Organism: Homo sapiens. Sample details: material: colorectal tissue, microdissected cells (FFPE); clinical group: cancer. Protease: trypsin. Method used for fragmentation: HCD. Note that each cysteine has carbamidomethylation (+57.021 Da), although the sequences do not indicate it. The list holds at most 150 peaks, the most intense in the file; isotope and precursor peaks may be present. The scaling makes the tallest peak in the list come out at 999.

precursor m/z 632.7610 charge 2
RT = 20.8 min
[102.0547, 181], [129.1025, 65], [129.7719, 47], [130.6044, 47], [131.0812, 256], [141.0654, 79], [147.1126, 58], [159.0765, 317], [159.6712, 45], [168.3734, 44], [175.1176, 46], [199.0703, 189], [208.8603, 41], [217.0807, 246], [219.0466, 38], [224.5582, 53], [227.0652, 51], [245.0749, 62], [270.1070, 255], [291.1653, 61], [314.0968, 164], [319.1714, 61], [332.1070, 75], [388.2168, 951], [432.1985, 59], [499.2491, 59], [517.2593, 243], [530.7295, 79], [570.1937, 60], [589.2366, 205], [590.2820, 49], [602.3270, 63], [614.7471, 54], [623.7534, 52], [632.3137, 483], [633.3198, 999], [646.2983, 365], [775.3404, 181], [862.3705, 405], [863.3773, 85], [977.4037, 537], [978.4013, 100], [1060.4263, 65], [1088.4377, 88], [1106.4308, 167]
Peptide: ASEDSEEEPSGK (0.99)
Modified residues: none; Chemical formula: C49H77N13O26; Protein: MICAL-like protein 2 (MICALL2, Q8IY33); Protein's organism: Homo sapiens; Order not shown by the fragments: A1-S2, S10-G11
Explained peaks: 147.1126 -> y1+ +K | 291.1653 -> y3+ +SG | 388.2168 -> y4+ +P | 517.2593 -> y5+ +E | 646.2983 -> y6+ +E | 775.3404 -> y7+ +E | 862.3705 -> y8+ +S | 977.4037 -> y9+ +D | 1106.4308 -> y10+ +E | 159.0765 -> b2+ +AS | 129.1025 -> y1-H2O+ | 499.2491 -> y5-H2O+ | 1088.4377 -> y10-H2O+ | 141.0654 -> b2-H2O+ | 270.1070 -> b3-H2O+ | 131.0812 -> a2+ | 623.7534 -> p-H2O++ | 199.0703 -> internal-SE-H2O | 217.0807 -> internal-SE | 227.0652 -> internal-ED-H2O | 245.0749 -> internal-ED | 314.0968 -> internal-SED-H2O | 332.1070 -> internal-SED | 102.0547 -> immonium E | 863.3773 -> y8+ isotope | 978.4013 -> y9+ isotope